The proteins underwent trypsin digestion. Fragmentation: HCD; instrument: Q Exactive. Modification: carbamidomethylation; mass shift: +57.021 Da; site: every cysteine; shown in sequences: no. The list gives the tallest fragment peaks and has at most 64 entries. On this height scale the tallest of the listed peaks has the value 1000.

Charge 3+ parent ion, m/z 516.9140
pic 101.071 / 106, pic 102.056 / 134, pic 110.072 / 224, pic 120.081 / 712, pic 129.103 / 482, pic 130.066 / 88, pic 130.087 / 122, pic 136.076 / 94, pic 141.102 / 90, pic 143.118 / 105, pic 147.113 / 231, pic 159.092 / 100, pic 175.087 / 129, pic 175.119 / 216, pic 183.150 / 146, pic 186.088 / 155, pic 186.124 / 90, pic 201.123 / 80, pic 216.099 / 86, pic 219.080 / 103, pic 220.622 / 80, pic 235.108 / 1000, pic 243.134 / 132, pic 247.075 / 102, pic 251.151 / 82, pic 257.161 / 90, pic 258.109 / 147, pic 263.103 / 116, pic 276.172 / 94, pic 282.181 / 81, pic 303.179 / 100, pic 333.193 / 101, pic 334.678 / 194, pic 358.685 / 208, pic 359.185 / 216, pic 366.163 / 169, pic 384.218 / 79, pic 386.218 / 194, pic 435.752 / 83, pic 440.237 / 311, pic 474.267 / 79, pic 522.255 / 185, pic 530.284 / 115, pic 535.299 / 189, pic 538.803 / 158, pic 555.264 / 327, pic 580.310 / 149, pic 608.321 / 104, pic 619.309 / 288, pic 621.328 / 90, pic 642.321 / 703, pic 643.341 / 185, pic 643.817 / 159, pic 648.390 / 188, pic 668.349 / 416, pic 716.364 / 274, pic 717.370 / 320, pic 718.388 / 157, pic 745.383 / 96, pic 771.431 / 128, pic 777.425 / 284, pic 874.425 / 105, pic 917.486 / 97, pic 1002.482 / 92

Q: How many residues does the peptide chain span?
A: The peptide is 13 residues long.

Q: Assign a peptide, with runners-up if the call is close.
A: DFGGAVQEHFQWK
Reliability: 0.99

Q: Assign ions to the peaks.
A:
immonium Q: 101.071
immonium E: 102.056
immonium H: 110.072
immonium F: 120.081
y1-H2O: 129.103
y1-NH3: 130.087
y1: 147.113
immonium W: 159.092
internal GGA: 186.088
a2: 235.108
b2: 263.103
y2: 333.193
y4: 608.321
y11++: 643.817
y5: 745.383
y6: 874.425
y7: 1002.482

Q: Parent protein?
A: THUMP domain containing 3 (THUMPD3, A0A1L1RRY6, Gallus gallus), residues 248 to 260.

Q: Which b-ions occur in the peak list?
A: b2.

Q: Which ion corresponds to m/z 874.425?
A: The m/z 874.425 peak is y6, meaning the last 6 residues (EHFQWK), charge 1+.